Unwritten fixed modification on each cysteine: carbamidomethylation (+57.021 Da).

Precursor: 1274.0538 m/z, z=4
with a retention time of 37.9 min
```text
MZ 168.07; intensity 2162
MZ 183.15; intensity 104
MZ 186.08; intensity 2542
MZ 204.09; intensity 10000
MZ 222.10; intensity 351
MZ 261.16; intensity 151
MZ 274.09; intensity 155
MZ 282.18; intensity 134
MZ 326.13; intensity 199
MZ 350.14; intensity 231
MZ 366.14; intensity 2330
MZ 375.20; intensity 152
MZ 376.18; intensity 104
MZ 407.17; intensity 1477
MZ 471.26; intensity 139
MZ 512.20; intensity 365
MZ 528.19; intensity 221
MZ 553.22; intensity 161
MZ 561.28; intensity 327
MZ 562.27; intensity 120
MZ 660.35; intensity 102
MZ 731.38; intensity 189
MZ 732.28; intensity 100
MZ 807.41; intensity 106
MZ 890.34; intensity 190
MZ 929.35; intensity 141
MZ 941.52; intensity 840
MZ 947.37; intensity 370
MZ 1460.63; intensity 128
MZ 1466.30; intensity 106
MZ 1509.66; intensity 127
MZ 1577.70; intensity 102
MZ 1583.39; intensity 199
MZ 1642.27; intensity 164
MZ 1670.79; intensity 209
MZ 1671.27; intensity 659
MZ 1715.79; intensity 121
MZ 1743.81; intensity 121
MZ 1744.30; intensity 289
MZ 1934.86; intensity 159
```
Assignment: MHYDQSQPPYYN(HexNAc6Hex4Fuc1)VTAMNVPIAVWNGGK (0.90)
Elemental formula: C217H330N42O94S2 | Precursor mass error: +1.7 ppm | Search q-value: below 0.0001 | Precursor neutral mass: 5092.186 Da | Residues whose order the peaks leave open: M1-Q7, P8-V18, P19-I20, G25-K27
Peak labels: 204.09 is ox HexNAc | 186.08 is ox HexNAc-H2O | 366.14 is ox HexHexNAc | 168.07 is ox HexNAc-2H2O | 941.52 is y9 | 512.20 is ox HexHexNAcFuc | 561.28 is y5 | 1744.30 is Y2++ M+1 | 528.19 is ox Hex2HexNAc | 890.34 is b7 | 731.38 is y7 | 1642.27 is Y1++ | 375.20 is y4 | 261.16 is y3 | 471.26 is y9++ | 282.18 is int(PIA) | 1743.81 is Y2++ | 660.35 is y6

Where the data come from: Digestion protease: trypsin. Fragmentation technique: HCD.